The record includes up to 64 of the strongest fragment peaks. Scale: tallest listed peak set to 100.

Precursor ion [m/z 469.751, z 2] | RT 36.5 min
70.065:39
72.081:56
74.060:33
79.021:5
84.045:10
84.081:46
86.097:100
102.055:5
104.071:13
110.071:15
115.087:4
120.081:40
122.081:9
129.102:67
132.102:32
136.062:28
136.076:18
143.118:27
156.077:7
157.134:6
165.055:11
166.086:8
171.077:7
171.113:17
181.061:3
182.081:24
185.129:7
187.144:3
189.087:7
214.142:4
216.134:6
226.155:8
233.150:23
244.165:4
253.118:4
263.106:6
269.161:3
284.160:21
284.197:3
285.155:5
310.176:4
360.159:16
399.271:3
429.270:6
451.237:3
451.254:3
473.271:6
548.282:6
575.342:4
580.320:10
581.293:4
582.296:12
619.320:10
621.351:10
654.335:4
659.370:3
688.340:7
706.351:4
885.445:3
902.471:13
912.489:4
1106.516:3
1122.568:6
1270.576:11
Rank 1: KAFNSASTL - almost certain
Modified residues: none
Monoisotopic mass: 937.4869 Da
Share of listed intensity explained: 34%
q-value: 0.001
From protein: Zinc finger protein 829 (ZNF829, Q3KNS6)
Position in protein: 331-339
Order taken from the database: K1-S5
Fragment assignments: y1 132.102, y2 233.150, b5 548.282, b6 619.320, b7 706.351, b7-H2O 688.340, T immonium 74.060, K-NH3 immonium 84.081, L/I immonium 86.097, F immonium 120.081

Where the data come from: Species listed for the study: Homo sapiens and Human immunodeficiency virus 1. Sample details: strain: CD4.221-C*12:02; material: B lymphoblastoid cells; treatment: HIV-1 NL4-3 PolV472A infection; genotype: virus Pol V472A mutant; time: 3 days post infection; extract: HLA class I peptides (W6/32 immunoprecipitation); fraction: odd fraction pool. The peptides went into the measurement without being digested by a protease. Analysis was carried out on Q Exactive HF.